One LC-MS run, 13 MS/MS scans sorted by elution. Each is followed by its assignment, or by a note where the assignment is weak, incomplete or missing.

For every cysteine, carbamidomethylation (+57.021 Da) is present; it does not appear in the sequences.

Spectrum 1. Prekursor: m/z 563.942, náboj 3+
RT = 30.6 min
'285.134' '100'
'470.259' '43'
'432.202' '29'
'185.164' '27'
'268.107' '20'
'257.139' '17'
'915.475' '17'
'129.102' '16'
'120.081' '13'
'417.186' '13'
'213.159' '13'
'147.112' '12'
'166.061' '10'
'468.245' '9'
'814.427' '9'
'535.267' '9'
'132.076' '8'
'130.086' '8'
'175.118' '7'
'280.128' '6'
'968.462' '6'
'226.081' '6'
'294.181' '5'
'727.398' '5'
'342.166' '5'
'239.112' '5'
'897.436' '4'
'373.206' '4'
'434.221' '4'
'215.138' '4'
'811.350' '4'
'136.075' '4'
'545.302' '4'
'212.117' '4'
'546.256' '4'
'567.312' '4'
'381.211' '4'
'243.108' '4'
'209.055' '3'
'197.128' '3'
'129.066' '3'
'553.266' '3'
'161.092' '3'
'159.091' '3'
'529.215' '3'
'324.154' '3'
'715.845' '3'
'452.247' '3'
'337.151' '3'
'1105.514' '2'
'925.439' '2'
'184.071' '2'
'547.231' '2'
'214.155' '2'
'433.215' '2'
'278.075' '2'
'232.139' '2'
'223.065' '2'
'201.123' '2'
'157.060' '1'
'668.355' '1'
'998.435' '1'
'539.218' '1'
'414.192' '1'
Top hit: NQQITHAN(+0.98)NTVSSFK - about even; or NQQITHANN(+0.98)TVSSFK - about even
Identified fragments (best match):
120.08	imm(F)
129.10	y1-H2O
130.09	y1-NH3
147.11	y1
226.08	b2-NH3
243.11	b2
294.18	y2
381.21	y3
468.25	y4
553.27	y10++
567.31	y5
668.36	y6
715.85	y13-NH3++
897.44	y8
968.46	y9
1105.51	y10

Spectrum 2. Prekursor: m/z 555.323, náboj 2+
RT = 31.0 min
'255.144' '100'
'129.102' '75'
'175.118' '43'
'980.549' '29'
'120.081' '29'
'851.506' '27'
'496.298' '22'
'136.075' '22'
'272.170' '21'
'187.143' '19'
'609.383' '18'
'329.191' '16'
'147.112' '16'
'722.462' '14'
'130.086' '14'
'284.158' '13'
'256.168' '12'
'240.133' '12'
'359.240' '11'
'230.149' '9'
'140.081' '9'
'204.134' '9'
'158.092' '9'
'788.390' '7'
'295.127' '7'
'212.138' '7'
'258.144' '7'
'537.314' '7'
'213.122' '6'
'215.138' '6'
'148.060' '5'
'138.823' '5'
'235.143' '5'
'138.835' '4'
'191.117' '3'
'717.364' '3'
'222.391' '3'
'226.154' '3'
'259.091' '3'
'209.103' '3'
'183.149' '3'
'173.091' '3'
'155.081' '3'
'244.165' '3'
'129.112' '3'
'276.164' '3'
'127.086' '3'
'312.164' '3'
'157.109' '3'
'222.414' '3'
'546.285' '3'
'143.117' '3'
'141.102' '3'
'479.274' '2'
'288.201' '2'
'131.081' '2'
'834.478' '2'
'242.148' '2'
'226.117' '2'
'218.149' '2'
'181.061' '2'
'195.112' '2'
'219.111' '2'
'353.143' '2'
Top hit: KEELLHALR at M+1 - highly likely
Backbone bonds with an ion: 8 of 8
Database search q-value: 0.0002
Order not shown by the fragments: none
Identified fragments:
129.11	imm(R)
157.11	y1-H2O
158.09	y1-NH3
175.12	y1
230.15	a2
240.13	b2-H2O
258.14	b2
288.20	y2
359.24	y3
479.27	y4-NH3
496.30	y4
609.38	y5
722.46	y6
834.48	y7-NH3
851.51	y7
980.55	y8

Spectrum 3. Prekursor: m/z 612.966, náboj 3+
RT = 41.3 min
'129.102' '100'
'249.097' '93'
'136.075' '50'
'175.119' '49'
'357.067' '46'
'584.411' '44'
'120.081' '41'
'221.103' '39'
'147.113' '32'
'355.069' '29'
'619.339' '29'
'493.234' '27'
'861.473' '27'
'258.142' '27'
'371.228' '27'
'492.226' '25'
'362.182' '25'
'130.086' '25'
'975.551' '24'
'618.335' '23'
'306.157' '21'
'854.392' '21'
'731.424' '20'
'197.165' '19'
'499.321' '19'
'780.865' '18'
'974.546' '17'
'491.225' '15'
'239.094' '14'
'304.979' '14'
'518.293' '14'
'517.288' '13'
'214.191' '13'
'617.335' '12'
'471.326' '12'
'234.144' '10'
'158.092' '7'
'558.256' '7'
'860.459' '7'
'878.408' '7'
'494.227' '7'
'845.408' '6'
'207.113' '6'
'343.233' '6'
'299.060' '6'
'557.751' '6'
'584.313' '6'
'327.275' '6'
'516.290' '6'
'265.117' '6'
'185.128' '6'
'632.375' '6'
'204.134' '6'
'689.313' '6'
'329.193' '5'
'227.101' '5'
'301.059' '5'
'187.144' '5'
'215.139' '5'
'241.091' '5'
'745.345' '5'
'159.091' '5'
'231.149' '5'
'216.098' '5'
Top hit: KFALFDEQHREEMR at M+1 - almost certain
Backbone bonds with an ion: 7 of 13
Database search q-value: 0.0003
Order not shown by the fragments: L4-D6, Q8-E12
Identified fragments:
120.08	imm(F)
158.09	y1-NH3
175.12	y1
306.16	y2
329.19	b3-H2O
493.23	y7++
557.75	y8++
558.26	y8++ isotope
745.35	y11++
780.87	y12++
854.39	y13++

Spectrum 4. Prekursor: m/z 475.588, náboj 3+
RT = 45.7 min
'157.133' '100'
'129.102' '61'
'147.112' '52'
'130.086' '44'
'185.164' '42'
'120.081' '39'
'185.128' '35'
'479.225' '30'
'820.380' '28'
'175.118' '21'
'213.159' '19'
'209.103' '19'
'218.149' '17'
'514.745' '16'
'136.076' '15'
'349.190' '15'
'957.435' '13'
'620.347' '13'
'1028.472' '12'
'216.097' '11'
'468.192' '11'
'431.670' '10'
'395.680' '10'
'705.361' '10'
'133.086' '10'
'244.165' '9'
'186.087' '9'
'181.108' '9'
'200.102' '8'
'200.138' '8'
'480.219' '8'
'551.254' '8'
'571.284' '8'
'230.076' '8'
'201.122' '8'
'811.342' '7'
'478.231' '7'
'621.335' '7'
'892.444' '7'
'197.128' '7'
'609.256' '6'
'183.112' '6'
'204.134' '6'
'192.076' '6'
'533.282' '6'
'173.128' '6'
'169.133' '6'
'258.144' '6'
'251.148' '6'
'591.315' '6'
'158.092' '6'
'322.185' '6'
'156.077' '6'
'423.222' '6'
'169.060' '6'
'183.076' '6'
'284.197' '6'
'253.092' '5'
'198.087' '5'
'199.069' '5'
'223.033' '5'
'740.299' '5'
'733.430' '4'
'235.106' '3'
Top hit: ALVIAHN(+0.98)NIEMAK - highly likely; or ALVIAHNN(+0.98)IEMAK - less likely
Backbone bonds with an ion: 11 of 12
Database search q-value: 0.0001
Order not shown by the fragments: A1-L2
Identified fragments (best match):
129.10	y1-H2O
130.09	y1-NH3
147.11	y1
157.13	a2
181.11	internal AH-CO
185.13	b2
185.16	internal LV-CO
200.14	y2-H2O
201.12	y2-NH3
209.10	internal AH
213.16	internal LV
218.15	y2
230.08	internal N(+0.98)N
253.09	internal HN(+0.98)
284.20	b3
322.19	internal IAH
349.19	y3
478.23	y4
479.23	y8++
480.22	internal HN(+0.98)NI
514.75	y9++
571.28	y10++
591.32	y5
705.36	y6
820.38	y7
957.44	y8
1028.47	y9

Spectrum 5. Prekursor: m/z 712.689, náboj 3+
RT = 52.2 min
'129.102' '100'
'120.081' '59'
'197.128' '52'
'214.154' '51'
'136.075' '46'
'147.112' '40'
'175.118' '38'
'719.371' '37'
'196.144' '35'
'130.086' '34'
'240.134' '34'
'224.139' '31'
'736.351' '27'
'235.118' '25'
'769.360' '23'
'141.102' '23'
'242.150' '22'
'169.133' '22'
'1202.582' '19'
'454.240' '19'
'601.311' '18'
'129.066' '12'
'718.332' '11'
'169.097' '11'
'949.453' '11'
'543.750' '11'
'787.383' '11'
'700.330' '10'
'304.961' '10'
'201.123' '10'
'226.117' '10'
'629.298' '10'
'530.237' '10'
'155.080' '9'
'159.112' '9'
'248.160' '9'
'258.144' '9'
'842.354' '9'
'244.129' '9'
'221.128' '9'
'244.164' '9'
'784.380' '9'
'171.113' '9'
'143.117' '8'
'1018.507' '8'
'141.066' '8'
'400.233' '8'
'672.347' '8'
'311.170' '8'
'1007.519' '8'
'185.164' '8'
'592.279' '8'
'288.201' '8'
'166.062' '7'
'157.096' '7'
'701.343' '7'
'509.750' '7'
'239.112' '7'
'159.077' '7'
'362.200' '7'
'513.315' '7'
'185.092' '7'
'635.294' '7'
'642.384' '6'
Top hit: KEETFTPVPSPHYMEITK at M+2 - almost certain
Backbone bonds with an ion: 9 of 17
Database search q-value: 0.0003
Order not shown by the fragments: K1-E2, E3-F5, P7-V8, P9-S10, P11-H12, M14-I16
Identified fragments:
120.08	imm(F)
129.10	y1-H2O
130.09	y1-NH3
136.08	imm(Y)
147.11	y1
185.09	b3-H2O++
240.13	b2-H2O
248.16	y2
258.14	b2
311.17	y5++
509.75	y8++
635.29	b5
718.33	b6-H2O
736.35	b6
784.38	y6
1018.51	y8
1202.58	y10

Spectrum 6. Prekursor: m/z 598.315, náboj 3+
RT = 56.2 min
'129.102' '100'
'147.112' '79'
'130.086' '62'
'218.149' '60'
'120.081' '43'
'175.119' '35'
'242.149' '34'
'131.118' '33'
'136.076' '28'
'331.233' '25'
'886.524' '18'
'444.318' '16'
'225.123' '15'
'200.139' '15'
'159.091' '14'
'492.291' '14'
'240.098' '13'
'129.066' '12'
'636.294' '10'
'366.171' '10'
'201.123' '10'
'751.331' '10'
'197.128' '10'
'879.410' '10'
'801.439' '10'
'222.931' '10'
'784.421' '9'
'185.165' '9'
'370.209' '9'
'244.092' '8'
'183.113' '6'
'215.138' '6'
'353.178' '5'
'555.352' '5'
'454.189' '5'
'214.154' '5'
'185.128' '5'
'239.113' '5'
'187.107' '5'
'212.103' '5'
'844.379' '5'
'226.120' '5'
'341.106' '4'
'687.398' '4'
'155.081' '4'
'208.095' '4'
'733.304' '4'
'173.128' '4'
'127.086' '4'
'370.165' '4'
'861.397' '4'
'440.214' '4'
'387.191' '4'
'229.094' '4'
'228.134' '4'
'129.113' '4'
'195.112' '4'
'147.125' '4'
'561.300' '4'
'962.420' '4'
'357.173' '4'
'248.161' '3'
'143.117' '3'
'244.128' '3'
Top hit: LQQLEDKLNNELLAK with an aluminium ion in place of three protons (+23.958 Da); the site is not settled - highly likely
Identified fragments:
129.10	y1-H2O
130.09	y1-NH3
147.11	y1
185.13	internal LA
200.14	y2-H2O
201.12	y2-NH3
214.15	a2
218.15	y2
225.12	b2-NH3
228.13	internal LN
229.09	internal NN
242.15	b2
244.09	internal NE
244.13	internal DK
331.23	y3
353.18	b3-NH3
357.17	internal NEL
370.21	b3
440.21	b7++
444.32	y4
555.35	y5-H2O
636.29	b5
687.40	y6
733.30	b6-H2O
751.33	b6
784.42	y7-NH3
801.44	y7
861.40	b7-H2O
879.41	b7

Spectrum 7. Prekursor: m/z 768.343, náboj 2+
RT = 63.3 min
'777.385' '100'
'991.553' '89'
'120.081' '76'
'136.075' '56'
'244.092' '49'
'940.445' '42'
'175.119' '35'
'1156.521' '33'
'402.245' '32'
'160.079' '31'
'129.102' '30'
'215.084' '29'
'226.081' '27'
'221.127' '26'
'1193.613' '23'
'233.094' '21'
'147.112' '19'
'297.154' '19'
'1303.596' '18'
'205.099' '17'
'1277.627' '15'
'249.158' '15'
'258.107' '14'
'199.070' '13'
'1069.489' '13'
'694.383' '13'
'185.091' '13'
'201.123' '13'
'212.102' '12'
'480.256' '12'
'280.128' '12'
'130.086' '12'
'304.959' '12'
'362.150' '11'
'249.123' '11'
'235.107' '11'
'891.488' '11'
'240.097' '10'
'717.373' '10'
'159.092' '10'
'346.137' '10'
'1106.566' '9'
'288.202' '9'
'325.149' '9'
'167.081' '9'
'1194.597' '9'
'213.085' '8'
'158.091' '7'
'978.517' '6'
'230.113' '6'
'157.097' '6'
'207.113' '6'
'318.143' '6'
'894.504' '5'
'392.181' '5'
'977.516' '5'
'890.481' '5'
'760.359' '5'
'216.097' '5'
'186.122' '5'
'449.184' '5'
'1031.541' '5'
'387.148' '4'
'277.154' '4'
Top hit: MTFSEYPYN(+0.98)NLR - highly likely
Backbone bonds with an ion: 8 of 11
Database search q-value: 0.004
Order not shown by the fragments: M1-T2, P7-N9
Identified fragments:
120.08	imm(F)
136.08	imm(Y)
158.09	y1-NH3
175.12	y1
205.10	a2
207.11	internal FS-CO
215.08	b2-H2O
221.13	internal TF-CO
233.09	b2
235.11	internal FS
249.12	internal TF
288.20	y2
362.15	b3-H2O
402.25	y3
449.18	b4-H2O
760.36	y6-NH3
777.39	y6
940.45	y7
1069.49	y8
1156.52	y9
1303.60	y10

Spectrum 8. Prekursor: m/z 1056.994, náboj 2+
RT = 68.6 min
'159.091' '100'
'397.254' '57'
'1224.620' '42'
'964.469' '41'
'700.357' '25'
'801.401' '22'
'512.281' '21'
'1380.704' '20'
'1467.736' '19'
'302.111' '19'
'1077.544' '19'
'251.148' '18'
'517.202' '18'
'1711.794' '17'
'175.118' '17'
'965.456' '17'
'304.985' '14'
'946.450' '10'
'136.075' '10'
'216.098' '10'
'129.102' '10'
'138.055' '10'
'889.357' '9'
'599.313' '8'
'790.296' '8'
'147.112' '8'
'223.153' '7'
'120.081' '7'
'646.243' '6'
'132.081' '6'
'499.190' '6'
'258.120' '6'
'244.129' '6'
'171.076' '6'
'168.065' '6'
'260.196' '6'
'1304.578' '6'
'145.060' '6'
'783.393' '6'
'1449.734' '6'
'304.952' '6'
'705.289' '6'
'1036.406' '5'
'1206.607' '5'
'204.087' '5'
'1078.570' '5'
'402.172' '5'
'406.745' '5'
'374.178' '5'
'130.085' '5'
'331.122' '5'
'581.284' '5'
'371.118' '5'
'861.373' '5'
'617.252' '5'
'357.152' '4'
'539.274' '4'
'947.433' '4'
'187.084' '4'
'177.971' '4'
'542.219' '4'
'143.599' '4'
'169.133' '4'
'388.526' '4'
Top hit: SGAWDESGVFIYTTSN(+0.98)HIK - almost certain
Backbone bonds with an ion: 17 of 18
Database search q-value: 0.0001
Order not shown by the fragments: S1-G2
Identified fragments:
120.08	imm(F)
129.10	y1-H2O
130.09	y1-NH3
136.08	imm(Y)
145.06	b2
147.11	y1
159.09	imm(W)
216.10	b3
223.15	internal HI-CO
244.13	internal SGV
251.15	internal HI
258.12	internal AW
260.20	y2
302.11	internal WD
374.18	a4
397.25	y3
402.17	b4
499.19	b5-H2O
512.28	y4
517.20	b5
539.27	y9++
599.31	y5
646.24	b6
700.36	y6
783.39	y7-H2O
790.30	b8
801.40	y7
861.37	a9
889.36	b9
946.45	y8-H2O
947.43	y8-NH3
964.47	y8
1077.54	y9
1206.61	y10-H2O
1224.62	y10
1380.70	y12
1449.73	y13-H2O
1467.74	y13
1711.79	y15

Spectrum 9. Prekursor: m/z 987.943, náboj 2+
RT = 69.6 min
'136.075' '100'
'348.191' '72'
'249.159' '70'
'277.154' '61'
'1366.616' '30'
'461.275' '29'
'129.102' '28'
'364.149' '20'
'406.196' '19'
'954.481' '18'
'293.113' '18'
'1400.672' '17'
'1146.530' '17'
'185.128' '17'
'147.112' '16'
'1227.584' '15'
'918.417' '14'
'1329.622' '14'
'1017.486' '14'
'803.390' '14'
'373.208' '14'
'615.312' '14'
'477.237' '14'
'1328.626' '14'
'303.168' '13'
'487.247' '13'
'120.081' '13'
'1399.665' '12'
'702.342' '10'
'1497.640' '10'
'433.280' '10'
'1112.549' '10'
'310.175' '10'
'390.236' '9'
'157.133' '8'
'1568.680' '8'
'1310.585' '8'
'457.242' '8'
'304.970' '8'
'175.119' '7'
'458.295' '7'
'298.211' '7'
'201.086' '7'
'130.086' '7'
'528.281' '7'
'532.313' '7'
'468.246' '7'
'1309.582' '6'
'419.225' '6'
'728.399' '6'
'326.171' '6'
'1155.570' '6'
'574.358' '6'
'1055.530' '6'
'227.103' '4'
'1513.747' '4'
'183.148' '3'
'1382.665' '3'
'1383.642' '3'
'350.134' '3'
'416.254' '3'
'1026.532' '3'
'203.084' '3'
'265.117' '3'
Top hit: LYEAMGYEVDTSSAFYK at M+1 - almost certain
Backbone bonds with an ion: 15 of 16
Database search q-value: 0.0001
Order not shown by the fragments: L1-Y2
Identified fragments:
120.08	imm(F)
129.10	y1-H2O
130.09	y1-NH3
136.08	imm(Y)
147.11	y1
201.09	internal EA
203.08	internal AM
249.16	a2
265.12	internal YE-CO
277.15	b2
293.11	internal YE
310.18	y2
350.13	internal GYE
364.15	internal YEA
406.20	b3
457.24	y3
477.24	b4
528.28	y4
615.31	y5
702.34	y6
803.39	y7
918.42	y8
1017.49	y9
1146.53	y10
1309.58	y11
1310.59	y11 isotope
1366.62	y12
1497.64	y13
1568.68	y14

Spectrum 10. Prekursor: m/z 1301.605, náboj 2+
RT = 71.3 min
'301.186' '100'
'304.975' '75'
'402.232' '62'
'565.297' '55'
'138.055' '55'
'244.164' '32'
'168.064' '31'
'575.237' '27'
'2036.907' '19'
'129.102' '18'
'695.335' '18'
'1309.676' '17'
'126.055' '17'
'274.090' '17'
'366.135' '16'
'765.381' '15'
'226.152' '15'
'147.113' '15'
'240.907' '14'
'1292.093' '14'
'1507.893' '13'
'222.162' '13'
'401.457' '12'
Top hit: STDRDWETASAASSLASVAEYTGPK at M+2 - highly likely
Backbone bonds with an ion: 8 of 24
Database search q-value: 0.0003
Order not shown by the fragments: S1-D5, W6-A12, S13-V18, A19-E20
Identified fragments:
129.10	y1-H2O
147.11	y1
244.16	y2
301.19	y3
402.23	y4
565.30	y5
575.24	b5
765.38	y7
1292.09	prec-NH3++
1309.68	y13

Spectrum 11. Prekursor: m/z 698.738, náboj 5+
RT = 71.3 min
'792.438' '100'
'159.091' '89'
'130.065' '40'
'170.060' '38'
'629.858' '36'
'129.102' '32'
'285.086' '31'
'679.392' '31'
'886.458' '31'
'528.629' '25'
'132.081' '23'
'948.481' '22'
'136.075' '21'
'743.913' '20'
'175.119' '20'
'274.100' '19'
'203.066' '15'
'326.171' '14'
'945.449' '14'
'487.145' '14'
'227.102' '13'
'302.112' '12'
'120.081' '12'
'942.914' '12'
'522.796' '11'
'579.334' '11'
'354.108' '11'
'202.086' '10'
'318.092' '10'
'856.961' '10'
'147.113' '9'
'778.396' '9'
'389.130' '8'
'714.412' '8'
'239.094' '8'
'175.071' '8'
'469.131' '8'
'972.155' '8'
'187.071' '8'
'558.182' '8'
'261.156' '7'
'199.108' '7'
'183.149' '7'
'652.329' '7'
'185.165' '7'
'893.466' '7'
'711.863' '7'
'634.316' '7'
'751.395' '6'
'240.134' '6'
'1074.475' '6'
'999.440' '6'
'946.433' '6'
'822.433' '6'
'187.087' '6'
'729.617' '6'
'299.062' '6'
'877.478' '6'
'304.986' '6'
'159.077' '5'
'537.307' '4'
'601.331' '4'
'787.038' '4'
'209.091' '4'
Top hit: WDSDAAWGMDRVEEKEPEVTISSIRPISER at M+1 - highly likely
Backbone bonds with an ion: 13 of 29
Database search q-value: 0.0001
Order not shown by the fragments: W1-D2, S3-A5, G8-K15, S22-R25, P26-E29
Identified fragments:
159.08	internal DA-CO
159.09	imm(W)
175.07	internal SS
175.12	y1
187.07	internal DA
199.11	internal EP-CO
203.07	internal DS
209.09	internal EP-H2O
227.10	internal EP
274.10	internal SDA
302.11	b2
318.09	internal DSD
326.17	internal PEV
389.13	internal DSDA
522.80	y9++
528.63	y14+++
579.33	y10++
601.33	y5
629.86	y11++
679.39	y12++
743.91	y13++
792.44	y14++
856.96	y15++
886.46	y23+++
948.48	y24+++
972.16	y25+++

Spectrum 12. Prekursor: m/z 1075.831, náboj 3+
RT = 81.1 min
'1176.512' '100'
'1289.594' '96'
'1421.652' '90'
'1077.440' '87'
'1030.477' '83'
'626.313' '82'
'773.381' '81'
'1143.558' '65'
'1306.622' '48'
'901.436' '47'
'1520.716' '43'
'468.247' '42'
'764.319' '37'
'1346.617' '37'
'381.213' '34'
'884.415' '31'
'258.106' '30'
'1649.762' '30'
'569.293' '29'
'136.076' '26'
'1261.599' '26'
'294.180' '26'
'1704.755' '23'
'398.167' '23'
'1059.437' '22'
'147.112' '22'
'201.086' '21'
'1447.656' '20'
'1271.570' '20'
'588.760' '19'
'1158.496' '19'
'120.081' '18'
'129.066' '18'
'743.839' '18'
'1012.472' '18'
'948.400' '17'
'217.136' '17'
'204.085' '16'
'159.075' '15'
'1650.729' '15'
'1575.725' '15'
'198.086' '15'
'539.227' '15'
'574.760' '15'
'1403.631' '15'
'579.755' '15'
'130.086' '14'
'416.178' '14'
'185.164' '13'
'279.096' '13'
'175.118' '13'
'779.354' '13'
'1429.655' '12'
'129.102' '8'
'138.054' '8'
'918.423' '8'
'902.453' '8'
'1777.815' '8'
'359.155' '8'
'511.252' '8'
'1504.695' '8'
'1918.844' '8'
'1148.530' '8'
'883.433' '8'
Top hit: EESFRDPSEVLGTGAEVDYLEQFGTSSFK at M+1 - almost certain
Backbone bonds with an ion: 22 of 28
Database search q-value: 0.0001
Order not shown by the fragments: E1-D6, P7-S8
Identified fragments:
120.08	imm(F)
129.07	internal GA
129.10	y1-H2O
130.09	y1-NH3
136.08	imm(Y)
147.11	y1
159.08	internal GT
201.09	internal AE
258.11	internal EQ
279.10	internal DY
294.18	y2
359.16	internal TGAE
381.21	y3
468.25	y4
539.23	b9++
569.29	y5
579.76	b10-H2O++
588.76	b10++
626.31	y6
743.84	b14-H2O++
764.32	b6
773.38	y7
779.35	b15-H2O++
883.43	y8-H2O
884.42	y8-NH3
901.44	y8
948.40	b8
1012.47	y9-H2O
1030.48	y9
1059.44	b9-H2O
1077.44	b9
1143.56	y10
1158.50	b10-H2O
1176.51	b10
1261.60	a11
1271.57	b11-H2O
1289.59	b11
1306.62	y11
1346.62	b12
1403.63	y12-H2O
1421.65	y12
1429.66	b13-H2O
1447.66	b13
1504.70	b14
1520.72	y13
1575.73	b15
1649.76	y14
1704.76	b16
1777.82	y16
1918.84	b18

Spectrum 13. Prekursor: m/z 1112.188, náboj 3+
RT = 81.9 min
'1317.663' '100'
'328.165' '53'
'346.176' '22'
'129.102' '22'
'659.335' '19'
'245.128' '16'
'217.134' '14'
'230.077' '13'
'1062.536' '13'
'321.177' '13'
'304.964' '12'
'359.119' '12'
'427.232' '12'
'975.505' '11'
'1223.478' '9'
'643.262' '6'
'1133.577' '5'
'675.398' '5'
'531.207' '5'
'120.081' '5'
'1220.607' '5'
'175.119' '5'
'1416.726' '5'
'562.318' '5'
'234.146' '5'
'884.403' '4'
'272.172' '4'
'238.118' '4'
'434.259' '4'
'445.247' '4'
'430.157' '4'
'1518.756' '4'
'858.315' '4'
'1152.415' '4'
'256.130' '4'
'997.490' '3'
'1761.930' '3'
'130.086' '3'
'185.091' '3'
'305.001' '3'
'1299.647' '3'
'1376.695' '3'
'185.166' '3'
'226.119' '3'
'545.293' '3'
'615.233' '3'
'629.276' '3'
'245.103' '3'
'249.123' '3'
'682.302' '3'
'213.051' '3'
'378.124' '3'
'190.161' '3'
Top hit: DNEATSEEFEAM(+15.99)SLPFTVPSASGQDIQLSSK at M+3 - highly likely
Backbone bonds with an ion: 18 of 30
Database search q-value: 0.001
Order not shown by the fragments: D1-N2, S6-E10, M12-L14, P15-T17, G23-D25, S30-K31
Identified fragments:
120.08	imm(F)
129.10	y1-H2O
130.09	y1-NH3
185.09	internal PS
213.05	b2-NH3
217.13	internal PF-CO
230.08	b2
234.15	y2
238.12	internal PSA-H2O
245.13	internal PF
249.12	internal FT
256.13	internal PSA
321.18	y3
328.17	internal PFT-H2O
346.18	internal PFT
359.12	b3
430.16	b4
434.26	y4
445.25	internal SLPF
531.21	b5
545.29	y5-NH3
562.32	y5
659.34	y13++
675.40	y6
858.32	b8-H2O
975.51	y9
1062.54	y10
1133.58	y11
1152.42	b10
1220.61	y12
1223.48	b11
1299.65	y13-H2O
1317.66	y13
1416.73	y14
1761.93	y17

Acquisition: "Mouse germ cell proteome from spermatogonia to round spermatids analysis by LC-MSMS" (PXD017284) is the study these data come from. The sample is from Mus musculus. Sample conditions: material: male germ cells; fraction: fraction 2. Digestion of the proteins employed trypsin. Measured on Q Exactive HF (HCD).